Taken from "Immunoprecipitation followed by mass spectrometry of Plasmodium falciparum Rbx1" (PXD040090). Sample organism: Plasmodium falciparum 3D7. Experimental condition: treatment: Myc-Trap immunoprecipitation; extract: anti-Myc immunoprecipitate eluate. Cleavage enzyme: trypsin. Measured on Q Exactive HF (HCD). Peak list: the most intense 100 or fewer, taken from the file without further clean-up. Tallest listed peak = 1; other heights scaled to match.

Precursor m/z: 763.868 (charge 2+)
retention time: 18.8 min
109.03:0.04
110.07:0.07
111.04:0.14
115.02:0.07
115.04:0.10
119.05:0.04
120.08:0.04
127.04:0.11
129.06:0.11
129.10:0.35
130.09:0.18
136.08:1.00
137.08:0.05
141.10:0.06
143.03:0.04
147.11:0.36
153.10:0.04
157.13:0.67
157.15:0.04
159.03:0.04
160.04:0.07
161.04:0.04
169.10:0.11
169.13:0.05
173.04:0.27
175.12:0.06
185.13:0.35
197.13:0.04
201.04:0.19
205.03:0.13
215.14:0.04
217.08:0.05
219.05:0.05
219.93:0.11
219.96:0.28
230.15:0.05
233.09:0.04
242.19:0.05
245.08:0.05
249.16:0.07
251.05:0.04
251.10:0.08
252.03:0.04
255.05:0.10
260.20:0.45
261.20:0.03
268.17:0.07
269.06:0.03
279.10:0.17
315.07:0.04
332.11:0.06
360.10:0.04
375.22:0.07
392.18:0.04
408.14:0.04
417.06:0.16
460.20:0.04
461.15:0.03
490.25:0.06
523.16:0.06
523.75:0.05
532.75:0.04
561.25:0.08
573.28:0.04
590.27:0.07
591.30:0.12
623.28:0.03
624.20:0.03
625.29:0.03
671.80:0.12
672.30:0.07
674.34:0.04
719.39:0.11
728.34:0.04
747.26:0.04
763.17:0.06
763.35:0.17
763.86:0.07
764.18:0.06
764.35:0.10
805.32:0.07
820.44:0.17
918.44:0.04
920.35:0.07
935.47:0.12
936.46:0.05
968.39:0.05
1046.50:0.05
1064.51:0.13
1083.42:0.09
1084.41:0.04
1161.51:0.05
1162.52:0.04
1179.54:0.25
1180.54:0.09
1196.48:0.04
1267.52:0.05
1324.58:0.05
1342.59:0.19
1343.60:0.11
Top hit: ALYDEDTKTDDLK [almost certain]
PTMs: none; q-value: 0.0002; Protein: Uncharacterized protein (PF3D7_0520800, A0A5K1K8L5); Position in protein: 82-94; Neutral mass: 1525.721 Da
Assigned peaks:
y_1 147.11
y_2 260.20
y_3 375.22
y_4 490.25
y_5 591.30
y_6 719.39
y_7 820.44
y_8 935.47
y_9 1064.51
y_9++ 532.75
y_10 1179.54
y_10++ 590.27
y_11 1342.59
y_11++ 671.80
y_12++ 728.34
b_2 185.13
y_1-H2O 129.10
y_1-NH3 130.09
y_2-H2O 242.19
y_5-H2O 573.28
y_9-H2O 1046.50
y_9-H2O++ 523.75
b_8-NH3++ 460.20
a_2 157.13
prec++ 763.86
internal-DT 217.08
internal-TK 230.15
internal-DE 245.08
internal-YD-CO 251.10
internal-YD 279.10
internal-TDD 332.11
internal-DED 360.10
internal-LYD 392.18
internal-YDE 408.14
internal-DEDT 461.15
internal-YDED 523.16
imm. Y 136.08
imm. Y iso1 137.08
y_2 iso1 261.20
y_10 iso1 1180.54
y_11 iso1 1343.60